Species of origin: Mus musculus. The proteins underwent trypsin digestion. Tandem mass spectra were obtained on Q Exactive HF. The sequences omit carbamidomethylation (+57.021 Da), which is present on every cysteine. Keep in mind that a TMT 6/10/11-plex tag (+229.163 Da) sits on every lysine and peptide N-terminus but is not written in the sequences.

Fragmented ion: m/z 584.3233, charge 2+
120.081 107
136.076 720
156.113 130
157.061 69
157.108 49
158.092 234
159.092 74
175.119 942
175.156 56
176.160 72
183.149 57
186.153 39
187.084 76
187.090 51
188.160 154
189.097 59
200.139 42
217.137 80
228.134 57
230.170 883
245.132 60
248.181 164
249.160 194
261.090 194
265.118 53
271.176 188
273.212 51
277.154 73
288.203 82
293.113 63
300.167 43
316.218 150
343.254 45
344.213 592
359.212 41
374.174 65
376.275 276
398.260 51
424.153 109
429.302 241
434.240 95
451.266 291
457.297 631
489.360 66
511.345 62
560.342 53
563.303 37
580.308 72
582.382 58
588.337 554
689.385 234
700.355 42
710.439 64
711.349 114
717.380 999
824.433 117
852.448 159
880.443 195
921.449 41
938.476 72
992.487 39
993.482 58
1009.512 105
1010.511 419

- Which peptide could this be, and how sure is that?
  NIMEYLR, 99%

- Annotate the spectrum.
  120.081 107 n/a
136.076 720 imm Y
156.113 130 n/a
157.061 69 n/a
157.108 49 y1-H2O
158.092 234 y1-NH3
159.092 74 n/a
175.119 942 y1
175.156 56 n/a
176.160 72 n/a
183.149 57 n/a
186.153 39 n/a
187.084 76 n/a
187.090 51 n/a
188.160 154 n/a
189.097 59 n/a
200.139 42 n/a
217.137 80 internal IM-CO
228.134 57 n/a
230.170 883 cleaved tag
245.132 60 internal IM
248.181 164 n/a
249.160 194 internal YL-CO
261.090 194 internal ME
265.118 53 internal EY-CO
271.176 188 y2-NH3
273.212 51 n/a
277.154 73 internal YL
288.203 82 y2
293.113 63 internal EY
300.167 43 n/a
316.218 150 a1
343.254 45 n/a
344.213 592 b1
359.212 41 n/a
374.174 65 internal IME
376.275 276 n/a
398.260 51 n/a
424.153 109 internal MEY
429.302 241 a2
434.240 95 y3-NH3
451.266 291 y3
457.297 631 b2
489.360 66 n/a
511.345 62 n/a
560.342 53 a3
563.303 37 n/a
580.308 72 y4
582.382 58 n/a
588.337 554 b3
689.385 234 a4
700.355 42 b4-NH3
710.439 64 n/a
711.349 114 y5
717.380 999 b4
824.433 117 y6
852.448 159 a5
880.443 195 b5
921.449 41 n/a
938.476 72 n/a
992.487 39 n/a
993.482 58 n/a
1009.512 105 n/a
1010.511 419 n/a